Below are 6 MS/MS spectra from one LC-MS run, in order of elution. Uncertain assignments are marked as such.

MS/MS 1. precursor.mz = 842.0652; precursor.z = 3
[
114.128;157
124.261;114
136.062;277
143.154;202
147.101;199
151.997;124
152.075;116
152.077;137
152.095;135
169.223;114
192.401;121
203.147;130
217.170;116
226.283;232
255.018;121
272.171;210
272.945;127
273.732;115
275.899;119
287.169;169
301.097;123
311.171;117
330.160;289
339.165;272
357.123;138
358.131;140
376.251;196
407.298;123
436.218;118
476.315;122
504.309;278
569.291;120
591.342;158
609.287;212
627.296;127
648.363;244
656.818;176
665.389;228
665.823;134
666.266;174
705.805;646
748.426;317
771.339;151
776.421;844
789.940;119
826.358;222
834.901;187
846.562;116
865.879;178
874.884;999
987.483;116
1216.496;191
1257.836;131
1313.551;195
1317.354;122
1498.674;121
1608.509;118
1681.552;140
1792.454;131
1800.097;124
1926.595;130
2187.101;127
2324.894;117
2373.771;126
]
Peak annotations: 272.171 [y2 +PR] | 1216.496 [y11] | 1313.551 [y12 +P] | 705.805 [y13++ +P] | 826.358 [y16++ +PSG] | 874.884 [y17++ +P] | 376.251 [b1 +[TMTpro]-A] | 504.309 [b3 +GA] | 591.342 [b4 +S] | 648.363 [b5 +G] | 776.421 [b6 +Q] | 865.879 [y17-H2O++] | 476.315 [a3] | 748.426 [a6] | 339.165 [PPSG internal] | 436.218 [PPSGP internal]
Rank 1: [TMTpro]-AGASGQPPSGPPGTGNEY[Phospho]GVSPR
Assignment confidence: 0.90
Could also be: nothing close
Chemical formula: C98[13C]7H164N29[15N]2O39P; Monoisotopic mass: 2523.1716 Da; Explained intensity: 43%; Taxon: Homo sapiens

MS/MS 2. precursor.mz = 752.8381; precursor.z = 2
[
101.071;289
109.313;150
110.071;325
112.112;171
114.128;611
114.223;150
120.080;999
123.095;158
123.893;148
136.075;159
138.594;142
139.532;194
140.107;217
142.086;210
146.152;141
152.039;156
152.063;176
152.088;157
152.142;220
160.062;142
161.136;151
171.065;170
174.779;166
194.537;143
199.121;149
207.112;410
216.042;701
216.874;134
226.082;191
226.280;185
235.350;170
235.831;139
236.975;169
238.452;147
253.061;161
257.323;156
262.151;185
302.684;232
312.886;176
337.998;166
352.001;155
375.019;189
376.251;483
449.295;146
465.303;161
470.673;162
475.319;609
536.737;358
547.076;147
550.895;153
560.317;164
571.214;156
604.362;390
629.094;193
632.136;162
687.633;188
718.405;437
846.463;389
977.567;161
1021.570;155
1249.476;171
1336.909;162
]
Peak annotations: 376.251 [b1 +[TMTpro]-A] | 475.319 [b2 +V] | 604.362 [b3 +E] | 718.405 [b4 +N] | 846.463 [b5 +Q] | 101.071 [immonium Q] | 120.080 [immonium F] | 136.075 [immonium Y] | 216.042 [immonium Y(ph)]
Rank 1: [TMTpro]-AVENQYSFY[Phospho]
Assignment confidence: 0.95
Could also be: nothing close
Chemical formula: C60[13C]7H95N12[15N]2O23P; Monoisotopic mass: 1503.6608 Da; Explained intensity: 31%; Taxon: Homo sapiens

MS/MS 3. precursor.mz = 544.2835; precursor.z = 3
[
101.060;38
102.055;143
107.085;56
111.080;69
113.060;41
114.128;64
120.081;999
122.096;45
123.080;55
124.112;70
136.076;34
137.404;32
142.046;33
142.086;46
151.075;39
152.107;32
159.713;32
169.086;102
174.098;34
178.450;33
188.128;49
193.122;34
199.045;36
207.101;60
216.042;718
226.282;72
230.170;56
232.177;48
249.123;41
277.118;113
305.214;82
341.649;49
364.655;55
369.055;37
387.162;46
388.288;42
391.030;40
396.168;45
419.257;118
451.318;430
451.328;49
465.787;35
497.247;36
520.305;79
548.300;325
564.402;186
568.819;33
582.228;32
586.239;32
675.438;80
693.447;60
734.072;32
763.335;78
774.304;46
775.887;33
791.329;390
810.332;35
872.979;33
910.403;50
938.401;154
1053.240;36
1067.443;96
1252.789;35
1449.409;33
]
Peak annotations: 451.318 [y1 +K[TMTpro]] | 564.402 [y2 +L] | 693.447 [y3 +E] | 419.257 [b1 +[TMTpro]-N] | 548.300 [b2 +E] | 791.329 [b3 +Y[Phospho]] | 938.401 [b4 +F] | 1067.443 [b5 +E] | 675.438 [y3-H2O] | 774.304 [b3-NH3] | 520.305 [a2] | 763.335 [a3] | 910.403 [a4] | 249.123 [FE-CO internal] | 277.118 [FE internal] | 102.055 [immonium E] | 120.081 [immonium F] | 136.076 [immonium Y] | 216.042 [immonium Y(ph)] | 305.214 [whole tag]
Rank 1: [TMTpro]-NEY[Phospho]FELK[TMTpro]
Assignment confidence: 0.99
Could also be: nothing close
Chemical formula: C60[13C]14H114N11[15N]4O23P; Monoisotopic mass: 1629.8301 Da; Explained intensity: 68%; Taxon: Homo sapiens

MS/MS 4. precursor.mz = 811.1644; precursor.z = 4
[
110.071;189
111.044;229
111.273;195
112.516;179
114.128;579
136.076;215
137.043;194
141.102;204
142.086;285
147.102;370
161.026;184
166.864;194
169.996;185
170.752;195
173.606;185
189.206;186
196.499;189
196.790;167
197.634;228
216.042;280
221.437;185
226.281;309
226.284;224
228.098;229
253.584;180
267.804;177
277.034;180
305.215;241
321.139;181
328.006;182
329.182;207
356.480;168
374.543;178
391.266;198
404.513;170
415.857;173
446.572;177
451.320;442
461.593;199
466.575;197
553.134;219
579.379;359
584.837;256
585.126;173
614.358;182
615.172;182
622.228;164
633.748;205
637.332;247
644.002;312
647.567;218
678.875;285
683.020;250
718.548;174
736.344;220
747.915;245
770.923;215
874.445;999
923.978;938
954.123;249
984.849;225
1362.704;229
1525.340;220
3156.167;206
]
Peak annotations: 451.320 [y1 +K[TMTpro]] | 579.379 [y2 +Q] | 584.837 [b5++] | 678.875 [b7++ +ST] | 874.445 [b10++ +FED] | 923.978 [b11++ +V] | 329.182 [VTQ internal] | 136.076 [immonium Y] | 216.042 [immonium Y(ph)] | 305.215 [whole tag]
Rank 1: [TMTpro]-MDK[TMTpro]NASTFEDVTQVSSAY[Phospho]QK[TMTpro]
Assignment confidence: 0.80
Could also be: something else 0.20

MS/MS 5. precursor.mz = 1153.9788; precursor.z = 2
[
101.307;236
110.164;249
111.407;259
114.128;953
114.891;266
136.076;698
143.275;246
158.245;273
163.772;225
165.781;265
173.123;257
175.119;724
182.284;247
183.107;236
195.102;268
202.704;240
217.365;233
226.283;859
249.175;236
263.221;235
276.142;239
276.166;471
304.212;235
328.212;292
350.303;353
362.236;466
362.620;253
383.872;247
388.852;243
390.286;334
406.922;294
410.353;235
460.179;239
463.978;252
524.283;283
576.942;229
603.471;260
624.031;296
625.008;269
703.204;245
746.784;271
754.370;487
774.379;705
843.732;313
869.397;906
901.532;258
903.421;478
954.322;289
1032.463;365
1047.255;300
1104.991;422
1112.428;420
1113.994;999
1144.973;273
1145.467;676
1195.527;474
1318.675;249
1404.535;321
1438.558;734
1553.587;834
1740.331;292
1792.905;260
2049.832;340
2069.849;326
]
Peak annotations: 175.119 [y1 +R] | 276.166 [y2 +T] | 524.283 [y4 +FT] | 774.379 [y6 +SY] | 903.421 [y7 +E] | 1032.463 [y8 +E] | 1195.527 [y9 +Y] | 1438.558 [y10 +Y[Phospho]] | 1553.587 [y11 +D] | 362.236 [b1 +[TMTpro]-G] | 754.370 [b4 +YND] | 869.397 [b5 +D] | 1112.428 [b6 +Y[Phospho]] | 1404.535 [b8 +YE] | 1104.991 [parent-H3PO4++] | 1144.973 [parent-H2O++] | 1145.467 [parent-NH3++] | 136.076 [immonium Y]
Rank 1: [TMTpro]-GYNDDY[Phospho]YEESYFTTR
Assignment confidence: 0.99
Could also be: nothing close
Chemical formula: C94[13C]7H137N20[15N]2O38P; Monoisotopic mass: 2305.9377 Da; Explained intensity: 41%; Taxon: Homo sapiens

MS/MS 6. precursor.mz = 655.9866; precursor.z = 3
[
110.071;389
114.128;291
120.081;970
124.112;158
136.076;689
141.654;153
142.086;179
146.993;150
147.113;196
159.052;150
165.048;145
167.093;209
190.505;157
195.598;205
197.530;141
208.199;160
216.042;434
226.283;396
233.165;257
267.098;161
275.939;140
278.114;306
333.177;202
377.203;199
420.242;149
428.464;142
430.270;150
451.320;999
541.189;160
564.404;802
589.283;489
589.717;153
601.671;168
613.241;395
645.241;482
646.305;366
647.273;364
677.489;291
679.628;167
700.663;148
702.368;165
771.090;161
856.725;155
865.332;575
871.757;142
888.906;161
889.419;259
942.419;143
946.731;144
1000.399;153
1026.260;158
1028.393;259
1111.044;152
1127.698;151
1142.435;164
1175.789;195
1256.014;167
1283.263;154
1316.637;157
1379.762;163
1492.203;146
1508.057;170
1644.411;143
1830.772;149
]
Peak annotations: 451.320 [y1 +K[TMTpro]] | 564.404 [y2 +L] | 677.489 [y3 +L] | 420.242 [b1 +[TMTpro]-D] | 865.332 [b4 +SDY[Phospho]] | 1028.393 [b5 +Y] | 1142.435 [b6 +N] | 1000.399 [a5] | 136.076 [immonium Y] | 216.042 [immonium Y(ph)]
Rank 1: [TMTpro]-DSDY[Phospho]YNM[Oxidation]LLK[TMTpro]
Assignment confidence: 0.99
Could also be: nothing close
Chemical formula: C72[13C]14H135N14[15N]4O29PS; Monoisotopic mass: 1964.9452 Da; Explained intensity: 28%; Taxon: Homo sapiens

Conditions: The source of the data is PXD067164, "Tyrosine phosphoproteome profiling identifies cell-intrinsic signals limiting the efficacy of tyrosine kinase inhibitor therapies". The sample was sourced from Homo sapiens. Recorded for this sample: material: cultured cancer cells; medium: RPMI-1640 with 10% FBS; extract: phosphotyrosine peptide immunoprecipitation then Fe-NTA enrichment. enzyme=trypsin. The mass spectrometer used was Orbitrap Exploris 480, with HCD as the fragmentation method.